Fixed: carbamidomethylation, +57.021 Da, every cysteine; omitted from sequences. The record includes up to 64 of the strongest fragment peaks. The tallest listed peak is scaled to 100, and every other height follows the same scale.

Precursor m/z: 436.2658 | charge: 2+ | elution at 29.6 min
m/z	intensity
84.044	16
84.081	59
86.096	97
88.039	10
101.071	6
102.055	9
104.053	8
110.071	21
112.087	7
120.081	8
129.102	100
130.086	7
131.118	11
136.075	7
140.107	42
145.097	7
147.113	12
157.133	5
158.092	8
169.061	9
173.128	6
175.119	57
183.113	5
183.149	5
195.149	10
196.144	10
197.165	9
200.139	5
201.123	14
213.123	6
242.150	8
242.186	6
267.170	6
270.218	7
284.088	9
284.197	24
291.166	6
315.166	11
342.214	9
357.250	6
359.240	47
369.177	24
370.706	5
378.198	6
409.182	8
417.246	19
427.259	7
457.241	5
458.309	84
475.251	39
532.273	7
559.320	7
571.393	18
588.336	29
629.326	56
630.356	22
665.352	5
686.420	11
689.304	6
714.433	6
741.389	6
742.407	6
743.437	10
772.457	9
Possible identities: {"VK[Propionyl]LPSGSK": "probable"}
Modifications: propionylation on K2 | Elemental formula: C39H70N10O12 | Error: -0.5 ppm | Organism: Homo sapiens | Order not fixed by the main ion series: G6-S7
Fragment assignments: K-NH3 immonium at 84.081, L/I immonium at 86.096, y1-H2O at 129.102, y1-NH3 at 130.086, y1 at 147.113, b2-NH3 at 267.170, b2 at 284.197, y3 at 291.166, y4 at 378.198, p-H2O 2+ at 427.259, y5-H2O at 457.241, y5 at 475.251, y6 at 588.336, y7 at 772.457

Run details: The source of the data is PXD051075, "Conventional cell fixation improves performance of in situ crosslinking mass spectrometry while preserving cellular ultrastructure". Organisms in this study: Escherichia coli and Homo sapiens. Conditions of this sample: strain: A549; material: cells; treatment: no fixation; dose: 1 mM labeling reagent; time: 30 min labeling; medium: Ham's F-12K with 10% FBS. enzyme=trypsin. Mass spectrometer Orbitrap Eclipse, fragmentation HCD.